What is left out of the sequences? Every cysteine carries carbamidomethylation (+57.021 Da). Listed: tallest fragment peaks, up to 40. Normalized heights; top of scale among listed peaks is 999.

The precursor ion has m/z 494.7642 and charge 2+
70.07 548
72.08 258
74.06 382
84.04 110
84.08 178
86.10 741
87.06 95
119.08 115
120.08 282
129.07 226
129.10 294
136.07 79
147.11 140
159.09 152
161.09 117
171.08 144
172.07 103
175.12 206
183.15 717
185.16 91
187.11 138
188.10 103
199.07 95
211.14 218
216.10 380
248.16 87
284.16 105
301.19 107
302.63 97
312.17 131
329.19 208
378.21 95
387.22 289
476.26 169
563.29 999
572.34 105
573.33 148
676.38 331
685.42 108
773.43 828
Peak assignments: y1 +R (175.12), y3 +PG (329.19), y4 +F (476.26), y5 +S (563.29), y6 +L (676.38), y7 +P (773.43), y7(2+) (387.22), b2 +TN (216.10), y3-17 (312.17), y7-18(2+) (378.21), b2-17 (199.07), a1 (74.06), a2 (188.10), int. PL-28 (183.15), int. PL (211.14), imm(P) (70.07), imm(L/I) (86.10), imm(N) (87.06), imm(F) (120.08)
Rank 1: TNPLSFPGR (0.99)
Theoretical neutral mass: 987.5138 Da
Explained intensity: 70%
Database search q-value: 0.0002
Residues the ladder does not order: T1-N2, P7-G8

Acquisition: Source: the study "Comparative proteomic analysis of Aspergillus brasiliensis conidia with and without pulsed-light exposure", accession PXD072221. Biological source: Aspergillus brasiliensis CBS 101740. Recorded for this sample: strain: CBS 101740; material: conidia; treatment: pulsed light; dose: 1.24 J/cm2. The protease here was trypsin. The experiment used Q Exactive HF as its mass spectrometer.